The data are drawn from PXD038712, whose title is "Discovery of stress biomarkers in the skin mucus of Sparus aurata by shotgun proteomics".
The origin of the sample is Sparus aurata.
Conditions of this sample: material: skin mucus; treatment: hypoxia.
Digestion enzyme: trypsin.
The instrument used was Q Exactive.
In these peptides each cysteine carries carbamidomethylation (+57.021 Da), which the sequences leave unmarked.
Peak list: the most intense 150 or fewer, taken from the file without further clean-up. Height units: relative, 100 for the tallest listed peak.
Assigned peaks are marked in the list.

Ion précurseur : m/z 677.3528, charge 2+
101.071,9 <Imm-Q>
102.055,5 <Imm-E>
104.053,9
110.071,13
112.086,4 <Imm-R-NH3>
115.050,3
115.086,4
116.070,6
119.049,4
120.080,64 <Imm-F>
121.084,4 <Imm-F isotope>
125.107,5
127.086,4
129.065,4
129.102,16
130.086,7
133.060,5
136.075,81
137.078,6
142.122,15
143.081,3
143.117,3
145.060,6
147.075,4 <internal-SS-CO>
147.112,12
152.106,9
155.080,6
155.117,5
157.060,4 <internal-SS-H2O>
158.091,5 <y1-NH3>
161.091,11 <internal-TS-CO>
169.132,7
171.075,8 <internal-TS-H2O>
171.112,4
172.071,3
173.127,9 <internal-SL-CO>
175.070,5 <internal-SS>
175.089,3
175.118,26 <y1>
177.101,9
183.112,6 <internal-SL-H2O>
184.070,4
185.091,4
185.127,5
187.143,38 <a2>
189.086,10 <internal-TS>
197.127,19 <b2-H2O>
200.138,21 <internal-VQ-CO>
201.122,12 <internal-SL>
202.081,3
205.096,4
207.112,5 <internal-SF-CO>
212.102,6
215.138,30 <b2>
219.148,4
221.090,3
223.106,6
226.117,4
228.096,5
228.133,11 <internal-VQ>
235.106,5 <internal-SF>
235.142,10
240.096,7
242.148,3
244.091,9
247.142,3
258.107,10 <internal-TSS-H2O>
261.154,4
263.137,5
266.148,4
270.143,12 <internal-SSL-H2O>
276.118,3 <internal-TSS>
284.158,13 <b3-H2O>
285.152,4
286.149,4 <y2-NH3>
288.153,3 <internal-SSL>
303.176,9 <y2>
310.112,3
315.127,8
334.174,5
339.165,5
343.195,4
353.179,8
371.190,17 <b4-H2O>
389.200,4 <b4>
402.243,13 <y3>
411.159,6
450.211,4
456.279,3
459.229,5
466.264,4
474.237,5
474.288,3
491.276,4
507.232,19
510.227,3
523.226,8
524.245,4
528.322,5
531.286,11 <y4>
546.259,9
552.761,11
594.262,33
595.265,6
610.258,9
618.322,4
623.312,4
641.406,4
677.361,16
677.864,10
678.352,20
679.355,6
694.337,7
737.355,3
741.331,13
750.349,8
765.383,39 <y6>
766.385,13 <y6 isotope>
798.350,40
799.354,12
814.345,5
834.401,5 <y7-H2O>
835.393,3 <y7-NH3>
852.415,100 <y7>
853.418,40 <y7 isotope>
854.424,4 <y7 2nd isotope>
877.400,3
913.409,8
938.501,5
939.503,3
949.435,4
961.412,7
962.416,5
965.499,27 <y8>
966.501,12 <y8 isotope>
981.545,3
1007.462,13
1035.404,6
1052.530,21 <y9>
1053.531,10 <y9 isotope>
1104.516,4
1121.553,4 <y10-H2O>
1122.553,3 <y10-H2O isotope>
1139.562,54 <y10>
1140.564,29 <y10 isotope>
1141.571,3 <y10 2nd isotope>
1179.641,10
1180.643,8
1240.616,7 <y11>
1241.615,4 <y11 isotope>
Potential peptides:
#1 LTSSLSSFEVQR (prob. 99%)
Mods: none; Calculated mass: 1352.6936 Da; Mass error: -1.9 ppm; Share of listed intensity explained: 51%; Bond coverage: 10 of 11; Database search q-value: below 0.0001; Taxon: Sparus aurata